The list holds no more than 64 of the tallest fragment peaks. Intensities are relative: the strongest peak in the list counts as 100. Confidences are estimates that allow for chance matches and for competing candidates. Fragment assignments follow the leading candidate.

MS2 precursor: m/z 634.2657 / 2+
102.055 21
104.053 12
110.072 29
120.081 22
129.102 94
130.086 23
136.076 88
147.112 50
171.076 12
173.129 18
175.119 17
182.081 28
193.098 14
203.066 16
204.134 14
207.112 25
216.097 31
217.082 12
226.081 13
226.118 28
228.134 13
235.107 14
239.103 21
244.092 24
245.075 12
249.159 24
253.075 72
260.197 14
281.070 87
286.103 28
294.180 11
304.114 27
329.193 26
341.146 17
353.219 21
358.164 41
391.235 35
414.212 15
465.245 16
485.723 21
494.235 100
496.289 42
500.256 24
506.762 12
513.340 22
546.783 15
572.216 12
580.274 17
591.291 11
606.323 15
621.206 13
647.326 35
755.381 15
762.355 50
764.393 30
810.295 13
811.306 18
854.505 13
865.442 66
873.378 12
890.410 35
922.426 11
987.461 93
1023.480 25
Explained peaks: 175.119 = y1 +R, 329.193 = y3 +PG, 500.256 = y5 +GN, 647.326 = y6 +F, 762.355 = y7 +D, 890.410 = y8 +Q, 987.461 = y9 +P, 494.235 = y9^2, 281.070 = b2 +C(+39.99)H, 621.206 = b5 +PQD, 873.378 = y8-NH3, 485.723 = y9-NH3^2, 253.075 = a2, 341.146 = int. PQD, 110.072 = immonium H, 120.081 = immonium F
Assignment: C(+39.99)HPQDFGNPGR
Match confidence: moderate, 75%

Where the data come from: The proteins had been digested by trypsin. The technique used to fragment the peptides was HCD.